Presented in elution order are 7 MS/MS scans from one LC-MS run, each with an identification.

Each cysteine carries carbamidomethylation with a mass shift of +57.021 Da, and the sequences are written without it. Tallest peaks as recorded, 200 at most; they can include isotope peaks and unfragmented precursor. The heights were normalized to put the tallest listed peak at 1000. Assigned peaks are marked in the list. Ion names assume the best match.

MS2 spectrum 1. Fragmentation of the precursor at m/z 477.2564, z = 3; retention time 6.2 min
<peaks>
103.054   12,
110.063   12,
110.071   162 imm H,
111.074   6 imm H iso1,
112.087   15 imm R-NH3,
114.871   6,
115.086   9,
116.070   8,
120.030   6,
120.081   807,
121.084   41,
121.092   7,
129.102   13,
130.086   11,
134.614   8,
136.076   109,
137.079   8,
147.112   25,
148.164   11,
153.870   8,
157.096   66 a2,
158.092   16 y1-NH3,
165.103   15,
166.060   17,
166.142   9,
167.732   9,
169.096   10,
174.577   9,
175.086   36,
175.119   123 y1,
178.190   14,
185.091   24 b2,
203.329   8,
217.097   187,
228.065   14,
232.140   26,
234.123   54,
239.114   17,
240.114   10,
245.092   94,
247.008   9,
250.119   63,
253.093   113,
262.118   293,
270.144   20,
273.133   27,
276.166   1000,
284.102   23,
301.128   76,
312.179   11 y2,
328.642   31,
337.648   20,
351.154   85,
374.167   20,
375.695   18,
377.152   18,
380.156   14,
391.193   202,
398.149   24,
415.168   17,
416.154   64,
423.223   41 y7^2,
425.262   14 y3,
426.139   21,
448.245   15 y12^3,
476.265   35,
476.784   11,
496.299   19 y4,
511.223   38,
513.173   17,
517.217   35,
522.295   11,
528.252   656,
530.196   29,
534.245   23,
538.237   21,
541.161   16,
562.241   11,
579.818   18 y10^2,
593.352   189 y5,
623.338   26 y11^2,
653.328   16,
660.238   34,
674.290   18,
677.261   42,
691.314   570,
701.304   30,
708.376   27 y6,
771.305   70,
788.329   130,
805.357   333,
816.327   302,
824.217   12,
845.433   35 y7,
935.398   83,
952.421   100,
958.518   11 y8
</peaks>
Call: SPSSLLHDPALHR
P(correct): 90%
Close rivals: -

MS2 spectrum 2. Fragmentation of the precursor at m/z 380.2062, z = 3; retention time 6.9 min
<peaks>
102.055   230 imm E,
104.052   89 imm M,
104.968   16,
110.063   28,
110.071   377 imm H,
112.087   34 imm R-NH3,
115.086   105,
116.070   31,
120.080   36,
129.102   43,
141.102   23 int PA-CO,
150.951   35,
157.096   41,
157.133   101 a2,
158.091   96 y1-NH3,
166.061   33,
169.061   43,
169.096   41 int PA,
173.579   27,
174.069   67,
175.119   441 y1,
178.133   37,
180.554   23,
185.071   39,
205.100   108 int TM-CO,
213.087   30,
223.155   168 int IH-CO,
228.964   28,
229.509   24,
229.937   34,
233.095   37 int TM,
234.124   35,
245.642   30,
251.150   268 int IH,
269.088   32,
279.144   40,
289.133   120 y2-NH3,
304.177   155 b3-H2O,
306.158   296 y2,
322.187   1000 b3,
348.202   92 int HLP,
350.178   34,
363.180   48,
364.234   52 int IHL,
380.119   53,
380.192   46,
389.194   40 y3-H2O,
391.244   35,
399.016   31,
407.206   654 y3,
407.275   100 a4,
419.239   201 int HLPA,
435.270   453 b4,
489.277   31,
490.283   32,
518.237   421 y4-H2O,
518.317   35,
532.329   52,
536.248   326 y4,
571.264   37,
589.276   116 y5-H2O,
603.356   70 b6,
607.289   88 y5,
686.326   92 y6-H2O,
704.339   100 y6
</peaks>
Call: AIHLPAETMR
P(correct): 99%
Close rivals: -

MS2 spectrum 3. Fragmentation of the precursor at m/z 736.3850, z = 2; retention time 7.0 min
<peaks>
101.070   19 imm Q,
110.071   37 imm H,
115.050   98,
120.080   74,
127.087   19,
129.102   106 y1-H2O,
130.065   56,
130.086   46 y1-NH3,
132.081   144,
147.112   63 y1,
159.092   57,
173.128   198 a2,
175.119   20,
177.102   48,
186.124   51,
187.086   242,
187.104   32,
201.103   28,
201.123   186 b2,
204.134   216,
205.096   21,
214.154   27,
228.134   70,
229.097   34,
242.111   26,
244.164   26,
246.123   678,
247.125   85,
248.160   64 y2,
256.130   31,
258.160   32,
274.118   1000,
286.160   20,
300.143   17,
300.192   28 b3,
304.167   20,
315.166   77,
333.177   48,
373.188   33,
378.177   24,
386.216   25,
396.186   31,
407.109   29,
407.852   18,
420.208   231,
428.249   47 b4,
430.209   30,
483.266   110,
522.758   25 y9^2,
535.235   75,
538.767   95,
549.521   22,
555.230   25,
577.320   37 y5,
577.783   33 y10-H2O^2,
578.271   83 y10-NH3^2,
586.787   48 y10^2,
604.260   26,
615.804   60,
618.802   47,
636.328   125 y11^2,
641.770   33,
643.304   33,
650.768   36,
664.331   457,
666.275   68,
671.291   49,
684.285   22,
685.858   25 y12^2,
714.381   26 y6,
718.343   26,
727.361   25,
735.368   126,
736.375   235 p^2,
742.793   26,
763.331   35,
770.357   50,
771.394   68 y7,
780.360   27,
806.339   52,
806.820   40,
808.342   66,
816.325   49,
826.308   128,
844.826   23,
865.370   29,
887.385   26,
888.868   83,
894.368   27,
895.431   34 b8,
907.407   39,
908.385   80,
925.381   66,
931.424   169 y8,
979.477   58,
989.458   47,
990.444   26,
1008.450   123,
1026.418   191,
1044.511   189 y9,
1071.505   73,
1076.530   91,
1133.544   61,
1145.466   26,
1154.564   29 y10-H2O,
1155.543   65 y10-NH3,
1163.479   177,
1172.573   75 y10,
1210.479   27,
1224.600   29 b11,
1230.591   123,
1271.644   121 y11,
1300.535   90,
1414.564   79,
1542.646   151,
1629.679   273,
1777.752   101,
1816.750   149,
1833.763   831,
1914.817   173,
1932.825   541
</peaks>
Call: TVVQLCGHSLETK
P(correct): 99%
Close rivals: -

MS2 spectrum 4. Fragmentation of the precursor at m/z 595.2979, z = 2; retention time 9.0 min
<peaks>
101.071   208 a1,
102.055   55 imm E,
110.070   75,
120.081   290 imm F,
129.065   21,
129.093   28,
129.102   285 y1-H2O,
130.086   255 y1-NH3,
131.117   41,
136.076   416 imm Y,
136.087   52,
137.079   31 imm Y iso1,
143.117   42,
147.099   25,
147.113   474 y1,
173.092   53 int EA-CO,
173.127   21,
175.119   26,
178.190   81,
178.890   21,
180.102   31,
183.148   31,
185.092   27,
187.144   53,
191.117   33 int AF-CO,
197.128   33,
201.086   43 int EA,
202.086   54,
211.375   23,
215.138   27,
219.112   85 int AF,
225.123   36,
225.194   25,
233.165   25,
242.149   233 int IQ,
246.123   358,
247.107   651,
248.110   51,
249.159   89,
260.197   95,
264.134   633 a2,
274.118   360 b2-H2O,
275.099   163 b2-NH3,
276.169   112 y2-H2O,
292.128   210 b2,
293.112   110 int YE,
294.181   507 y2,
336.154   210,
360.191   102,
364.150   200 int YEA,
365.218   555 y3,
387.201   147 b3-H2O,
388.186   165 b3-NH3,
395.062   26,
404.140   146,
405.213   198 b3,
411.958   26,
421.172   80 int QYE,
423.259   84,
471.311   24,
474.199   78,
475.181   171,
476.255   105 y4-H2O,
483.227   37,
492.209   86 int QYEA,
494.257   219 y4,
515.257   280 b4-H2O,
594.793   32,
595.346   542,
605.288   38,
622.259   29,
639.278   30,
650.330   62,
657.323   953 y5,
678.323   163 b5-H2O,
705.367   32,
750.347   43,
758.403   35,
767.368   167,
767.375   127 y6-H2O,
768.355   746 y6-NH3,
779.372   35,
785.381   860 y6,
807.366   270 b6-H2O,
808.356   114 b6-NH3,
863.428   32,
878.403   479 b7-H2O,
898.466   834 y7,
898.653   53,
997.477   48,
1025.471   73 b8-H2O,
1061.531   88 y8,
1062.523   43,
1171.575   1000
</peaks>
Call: QYIQYEAFK
P(correct): 99%
Close rivals: -

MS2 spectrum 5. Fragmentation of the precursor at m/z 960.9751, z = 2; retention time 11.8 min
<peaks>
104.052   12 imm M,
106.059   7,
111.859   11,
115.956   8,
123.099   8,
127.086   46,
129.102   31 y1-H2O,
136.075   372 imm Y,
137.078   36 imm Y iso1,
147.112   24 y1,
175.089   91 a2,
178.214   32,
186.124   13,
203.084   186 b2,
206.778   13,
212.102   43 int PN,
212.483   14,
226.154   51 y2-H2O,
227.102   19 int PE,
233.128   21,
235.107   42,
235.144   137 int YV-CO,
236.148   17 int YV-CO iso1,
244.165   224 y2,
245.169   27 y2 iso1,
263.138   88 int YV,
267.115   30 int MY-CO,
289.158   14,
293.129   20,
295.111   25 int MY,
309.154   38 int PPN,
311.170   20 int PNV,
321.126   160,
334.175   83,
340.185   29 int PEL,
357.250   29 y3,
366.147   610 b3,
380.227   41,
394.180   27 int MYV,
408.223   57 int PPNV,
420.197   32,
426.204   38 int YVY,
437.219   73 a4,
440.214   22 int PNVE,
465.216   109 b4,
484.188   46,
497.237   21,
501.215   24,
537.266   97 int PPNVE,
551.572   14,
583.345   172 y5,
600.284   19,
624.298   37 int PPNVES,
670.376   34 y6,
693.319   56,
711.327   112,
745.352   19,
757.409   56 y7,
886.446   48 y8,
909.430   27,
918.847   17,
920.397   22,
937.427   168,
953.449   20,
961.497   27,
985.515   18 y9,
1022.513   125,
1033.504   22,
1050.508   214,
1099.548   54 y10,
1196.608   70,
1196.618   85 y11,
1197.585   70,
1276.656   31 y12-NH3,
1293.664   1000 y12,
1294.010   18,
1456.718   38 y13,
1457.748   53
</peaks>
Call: AMYVYPPNVESSPELPK
P(correct): 99%
Close rivals: -

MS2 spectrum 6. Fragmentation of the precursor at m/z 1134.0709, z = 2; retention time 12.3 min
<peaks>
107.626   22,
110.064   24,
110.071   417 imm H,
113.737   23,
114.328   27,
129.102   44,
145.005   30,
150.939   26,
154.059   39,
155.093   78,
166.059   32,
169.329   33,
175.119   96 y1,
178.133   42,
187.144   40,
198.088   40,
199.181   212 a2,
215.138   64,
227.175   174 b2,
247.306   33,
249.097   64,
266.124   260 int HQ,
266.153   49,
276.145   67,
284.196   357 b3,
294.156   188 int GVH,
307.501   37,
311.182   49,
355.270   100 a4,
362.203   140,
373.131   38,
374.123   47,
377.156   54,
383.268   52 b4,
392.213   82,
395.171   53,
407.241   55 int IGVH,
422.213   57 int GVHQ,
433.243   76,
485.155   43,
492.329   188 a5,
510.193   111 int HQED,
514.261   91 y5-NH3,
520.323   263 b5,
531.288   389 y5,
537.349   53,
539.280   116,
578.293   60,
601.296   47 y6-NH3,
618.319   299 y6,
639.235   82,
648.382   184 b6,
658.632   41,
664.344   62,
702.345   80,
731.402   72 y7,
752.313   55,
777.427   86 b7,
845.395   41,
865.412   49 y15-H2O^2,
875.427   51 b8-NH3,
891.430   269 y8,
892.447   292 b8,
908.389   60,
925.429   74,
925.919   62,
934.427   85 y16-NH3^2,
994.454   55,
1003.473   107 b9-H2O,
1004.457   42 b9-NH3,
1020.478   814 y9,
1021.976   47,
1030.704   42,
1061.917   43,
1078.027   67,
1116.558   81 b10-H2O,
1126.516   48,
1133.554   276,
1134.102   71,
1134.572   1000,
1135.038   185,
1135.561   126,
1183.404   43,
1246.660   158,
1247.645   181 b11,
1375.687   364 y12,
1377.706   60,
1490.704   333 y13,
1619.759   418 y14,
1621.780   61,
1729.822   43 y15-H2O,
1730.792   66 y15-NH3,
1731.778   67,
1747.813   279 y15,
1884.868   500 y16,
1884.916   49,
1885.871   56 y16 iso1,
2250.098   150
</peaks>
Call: IIGVHQEDELLECLSPATSR
P(correct): 99%
Close rivals: -

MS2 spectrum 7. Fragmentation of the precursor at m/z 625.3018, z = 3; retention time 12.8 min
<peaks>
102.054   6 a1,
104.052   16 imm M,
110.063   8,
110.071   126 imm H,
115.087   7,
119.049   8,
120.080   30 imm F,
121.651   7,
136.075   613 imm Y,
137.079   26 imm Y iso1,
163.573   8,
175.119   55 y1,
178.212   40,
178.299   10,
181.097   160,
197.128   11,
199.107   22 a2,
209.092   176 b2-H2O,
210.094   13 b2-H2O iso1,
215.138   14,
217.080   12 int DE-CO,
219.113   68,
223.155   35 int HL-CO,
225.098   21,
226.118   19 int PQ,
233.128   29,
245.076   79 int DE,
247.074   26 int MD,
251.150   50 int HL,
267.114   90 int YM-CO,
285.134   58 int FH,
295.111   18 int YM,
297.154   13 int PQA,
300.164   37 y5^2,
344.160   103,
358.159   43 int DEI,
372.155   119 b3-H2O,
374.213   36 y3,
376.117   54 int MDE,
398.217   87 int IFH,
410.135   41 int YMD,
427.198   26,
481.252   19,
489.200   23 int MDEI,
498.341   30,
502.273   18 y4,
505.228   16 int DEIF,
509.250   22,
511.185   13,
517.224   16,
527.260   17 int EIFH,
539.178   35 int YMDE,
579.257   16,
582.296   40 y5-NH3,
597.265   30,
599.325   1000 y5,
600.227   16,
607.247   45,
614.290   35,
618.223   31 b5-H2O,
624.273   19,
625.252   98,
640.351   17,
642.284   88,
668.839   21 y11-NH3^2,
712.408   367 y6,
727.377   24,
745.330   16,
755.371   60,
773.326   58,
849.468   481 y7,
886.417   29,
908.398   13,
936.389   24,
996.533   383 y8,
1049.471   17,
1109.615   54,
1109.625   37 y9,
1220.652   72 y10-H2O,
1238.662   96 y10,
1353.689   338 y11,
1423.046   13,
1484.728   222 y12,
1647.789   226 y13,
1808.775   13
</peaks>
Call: EPYMDEIFHLPQAQR
P(correct): 99%
Close rivals: -

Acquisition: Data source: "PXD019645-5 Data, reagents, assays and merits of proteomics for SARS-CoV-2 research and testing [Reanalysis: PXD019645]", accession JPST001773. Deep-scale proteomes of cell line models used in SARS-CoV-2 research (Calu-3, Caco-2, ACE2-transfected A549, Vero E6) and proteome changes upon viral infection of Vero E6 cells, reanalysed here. The sample was digested using trypsin. Source instrument: Orbitrap Fusion Lumos.